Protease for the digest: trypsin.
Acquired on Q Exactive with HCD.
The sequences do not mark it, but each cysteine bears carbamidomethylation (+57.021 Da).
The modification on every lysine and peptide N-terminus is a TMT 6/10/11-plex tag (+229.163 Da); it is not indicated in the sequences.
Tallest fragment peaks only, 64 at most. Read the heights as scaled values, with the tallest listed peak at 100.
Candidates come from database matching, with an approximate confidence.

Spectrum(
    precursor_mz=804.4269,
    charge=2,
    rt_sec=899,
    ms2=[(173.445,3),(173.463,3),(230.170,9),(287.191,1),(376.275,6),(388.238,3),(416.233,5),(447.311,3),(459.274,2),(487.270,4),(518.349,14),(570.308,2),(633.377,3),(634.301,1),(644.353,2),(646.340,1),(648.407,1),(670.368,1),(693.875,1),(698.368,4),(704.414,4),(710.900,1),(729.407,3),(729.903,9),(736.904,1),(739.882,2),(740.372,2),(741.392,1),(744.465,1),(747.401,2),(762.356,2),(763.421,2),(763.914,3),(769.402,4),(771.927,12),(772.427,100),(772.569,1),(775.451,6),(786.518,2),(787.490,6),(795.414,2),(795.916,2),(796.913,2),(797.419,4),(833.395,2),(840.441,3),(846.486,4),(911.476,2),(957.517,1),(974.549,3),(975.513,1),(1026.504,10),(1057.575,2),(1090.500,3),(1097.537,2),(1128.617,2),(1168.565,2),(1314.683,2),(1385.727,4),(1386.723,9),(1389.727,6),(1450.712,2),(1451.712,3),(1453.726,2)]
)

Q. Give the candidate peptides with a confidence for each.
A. GEAM(+15.99)QAAADAAK
Match probability: 0.99
Runners-up: nothing close

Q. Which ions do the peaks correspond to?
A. {"whole tag": 230.170, "b1": 287.191, "y1": 376.275, "a2": 388.238, "b2": 416.233, "y2": 447.311, "a3": 459.274, "b3": 487.270, "y3": 518.349, "b4-CH4SO": 570.308, "y4": 633.377, "b4": 634.301, "b5-CH4SO": 698.368, "y5": 704.414, "b6-CH4SO": 769.402, "parent-CH4SO^2": 772.427, "y6": 775.451, "parent-H2O^2": 795.414, "parent-NH3^2": 795.916, "b6": 833.395, "b7-CH4SO": 840.441, "y7": 846.486, "b8-CH4SO": 911.476, "y8-NH3": 957.517, "y8": 974.549, "b9-CH4SO": 1026.504, "y9-CH4SO": 1057.575, "b9": 1090.500, "b10-CH4SO": 1097.537, "y10-CH4SO": 1128.617}

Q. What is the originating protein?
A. (thale cress) hypothetical protein (AN1_LOCUS9423, A0A5S9X2M9), residues 208 to 219 (not unique: other genes encoding it, 3).

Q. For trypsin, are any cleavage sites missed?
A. It has none.